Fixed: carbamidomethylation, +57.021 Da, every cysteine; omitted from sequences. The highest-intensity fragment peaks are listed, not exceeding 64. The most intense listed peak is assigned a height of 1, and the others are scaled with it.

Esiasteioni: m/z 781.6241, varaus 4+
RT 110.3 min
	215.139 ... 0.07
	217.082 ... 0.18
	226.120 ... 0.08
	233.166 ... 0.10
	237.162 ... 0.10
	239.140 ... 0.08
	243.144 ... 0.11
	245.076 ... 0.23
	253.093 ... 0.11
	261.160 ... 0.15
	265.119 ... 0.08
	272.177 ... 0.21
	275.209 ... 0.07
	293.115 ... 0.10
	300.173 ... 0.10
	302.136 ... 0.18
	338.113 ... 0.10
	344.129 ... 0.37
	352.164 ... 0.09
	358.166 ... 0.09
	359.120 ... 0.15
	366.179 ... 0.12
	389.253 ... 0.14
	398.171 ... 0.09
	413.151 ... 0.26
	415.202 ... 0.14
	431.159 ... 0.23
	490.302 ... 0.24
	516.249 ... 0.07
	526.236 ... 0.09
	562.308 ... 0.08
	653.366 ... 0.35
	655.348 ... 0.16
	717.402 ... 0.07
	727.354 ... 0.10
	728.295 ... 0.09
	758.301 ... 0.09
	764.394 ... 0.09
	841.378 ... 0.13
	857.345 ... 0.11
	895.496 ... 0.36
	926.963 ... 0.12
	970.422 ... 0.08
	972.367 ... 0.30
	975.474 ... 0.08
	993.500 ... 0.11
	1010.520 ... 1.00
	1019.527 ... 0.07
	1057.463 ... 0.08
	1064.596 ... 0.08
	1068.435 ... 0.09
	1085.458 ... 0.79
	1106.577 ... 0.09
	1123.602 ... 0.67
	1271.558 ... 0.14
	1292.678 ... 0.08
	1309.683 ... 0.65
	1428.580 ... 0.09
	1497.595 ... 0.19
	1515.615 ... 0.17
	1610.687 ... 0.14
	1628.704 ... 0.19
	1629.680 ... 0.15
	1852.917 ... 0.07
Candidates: {"SVDENFDVHDIPMDSIWLDIEYTNKK": "90%"}
Modified residues: none
Chemical formula: C139H207N33O47S
Monoisotopic mass: 3122.4543 Da
Mass error: +4.2 ppm
Backbone bonds with an ion: 10 of 25
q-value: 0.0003
Order not shown by the fragments: S1-D3, E4-I11, P12-I16, I20-E21
Fragment annotation: 275.209: y2+; 389.253: y3+; 490.302: y4+; 653.366: y5+; 895.496: y7+; 1010.520: y8+; 1123.602: y9+; 562.308: y9++; 1309.683: y10+; 655.348: y10++; 1852.917: y15+; 926.963: y15++; 302.136: b3+; 1271.558: b11+; 764.394: y6-H2O+; 993.500: y8-NH3+; 1106.577: y9-NH3+; 1292.678: y10-NH3+; 217.082: DE-CO internal; 245.076: DE internal; 253.093: HD internal; 265.119: YT internal; 272.177: IW-CO internal; 293.115: EY internal; 300.173: IW internal; 344.129: PMD internal; 352.164: DVH internal; 358.166: DIE internal; 359.120: DEN internal; 366.179: HDI internal; 415.202: WLD internal; 431.159: PMDS internal

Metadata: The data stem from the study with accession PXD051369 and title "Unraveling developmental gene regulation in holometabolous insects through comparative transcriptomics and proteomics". Material from Bombyx mori was analysed. The sample: material: whole animal; time: pupa, day 3 post-pupation; stage: pupa. The peptides come from proteins digested with trypsin. Acquired on Orbitrap Exploris 480 with HCD.